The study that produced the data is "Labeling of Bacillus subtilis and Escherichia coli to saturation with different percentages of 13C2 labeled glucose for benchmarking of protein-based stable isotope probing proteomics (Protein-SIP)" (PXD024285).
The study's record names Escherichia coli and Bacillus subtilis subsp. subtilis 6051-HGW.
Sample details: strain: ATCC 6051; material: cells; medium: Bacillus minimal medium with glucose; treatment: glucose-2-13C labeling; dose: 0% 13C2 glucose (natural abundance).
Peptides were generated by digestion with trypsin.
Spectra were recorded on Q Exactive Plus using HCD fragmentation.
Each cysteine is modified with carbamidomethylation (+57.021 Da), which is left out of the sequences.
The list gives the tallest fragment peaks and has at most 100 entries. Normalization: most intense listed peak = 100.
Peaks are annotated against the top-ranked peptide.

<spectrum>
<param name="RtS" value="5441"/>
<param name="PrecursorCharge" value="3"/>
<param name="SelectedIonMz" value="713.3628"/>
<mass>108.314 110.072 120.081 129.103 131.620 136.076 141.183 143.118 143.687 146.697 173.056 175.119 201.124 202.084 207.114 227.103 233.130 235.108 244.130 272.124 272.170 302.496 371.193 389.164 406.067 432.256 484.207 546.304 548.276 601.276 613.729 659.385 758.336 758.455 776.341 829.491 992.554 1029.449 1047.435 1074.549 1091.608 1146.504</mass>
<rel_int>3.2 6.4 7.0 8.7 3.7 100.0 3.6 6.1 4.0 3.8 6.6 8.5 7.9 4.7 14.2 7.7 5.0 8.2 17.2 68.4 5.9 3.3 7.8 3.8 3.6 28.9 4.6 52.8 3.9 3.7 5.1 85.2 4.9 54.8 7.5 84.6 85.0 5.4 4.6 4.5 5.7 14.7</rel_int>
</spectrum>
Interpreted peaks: 175.119 (y1 +R); 432.256 (y4 +GTV); 546.304 (y5 +N); 659.385 (y6 +I); 758.455 (y7 +V); 829.491 (y8 +A); 992.554 (y9 +Y); 173.056 (b2 +DG); 272.124 (b3 +V); 371.193 (b4 +V); 601.276 (b6 +TE); 1029.449 (b11-H2O); 244.130 (a3); 201.124 (internal-VT); 202.084 (internal-SN); 207.114 (internal-YA-CO); 235.108 (internal-YA); 389.164 (internal-TEGT); 136.076 (immonium Y)
Sequence: DGVVTEGTSSNVYAVINGTVR (firm, 99%)
Chemical formula: C90H148N26O34 | Precursor error: +0.7 ppm | Share of listed intensity explained: 84% | Bond coverage: 11 of 20 | Protein match: D-alanine aminotransferase (dat, O07597) | Protein positions: 171-191 | Residues whose order the peaks leave open: D1-G2, T5-E6, G7-V12, G18-V20